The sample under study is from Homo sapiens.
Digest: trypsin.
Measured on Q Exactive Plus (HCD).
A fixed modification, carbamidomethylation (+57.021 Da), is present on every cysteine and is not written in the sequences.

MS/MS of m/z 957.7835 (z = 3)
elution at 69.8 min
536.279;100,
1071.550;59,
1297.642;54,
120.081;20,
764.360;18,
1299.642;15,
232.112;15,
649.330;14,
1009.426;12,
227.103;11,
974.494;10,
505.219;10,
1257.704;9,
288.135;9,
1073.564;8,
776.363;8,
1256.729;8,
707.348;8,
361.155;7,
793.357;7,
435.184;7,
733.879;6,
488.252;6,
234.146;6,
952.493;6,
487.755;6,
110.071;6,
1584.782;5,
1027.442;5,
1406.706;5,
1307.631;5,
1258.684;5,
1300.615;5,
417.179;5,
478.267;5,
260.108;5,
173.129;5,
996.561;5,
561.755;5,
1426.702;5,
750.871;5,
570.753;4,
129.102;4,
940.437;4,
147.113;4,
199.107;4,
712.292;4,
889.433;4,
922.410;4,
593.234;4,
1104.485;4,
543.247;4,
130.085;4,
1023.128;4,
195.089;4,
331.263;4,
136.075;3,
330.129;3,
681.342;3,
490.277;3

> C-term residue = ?
Lysine (K).

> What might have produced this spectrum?
CVTSYTVESIFGTEPEPPLGPSSAMSK
Confidence: 0.99

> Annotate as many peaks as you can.
120.081 imm(F); 129.102 y1-H2O; 130.085 y1-NH3; 136.075 imm(Y); 147.113 y1; 199.107 internal EP-CO; 227.103 internal EP; 232.112 a2; 234.146 y2; 260.108 b2; 361.155 b3; 487.755 y10++; 488.252 y10++ isotope; 536.279 y11++; 593.234 b5-H2O; 649.330 y13++; 707.348 y7; 712.292 b6; 764.360 y8; 793.357 b7-H2O; 922.410 b8-H2O; 974.494 y10; 1009.426 b9-H2O; 1027.442 b9; 1071.550 y11; 1297.642 y13; 1426.702 y14; 1584.782 y16

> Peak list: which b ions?
b2, b3, b6 and b9.

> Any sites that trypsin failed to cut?
No site was missed.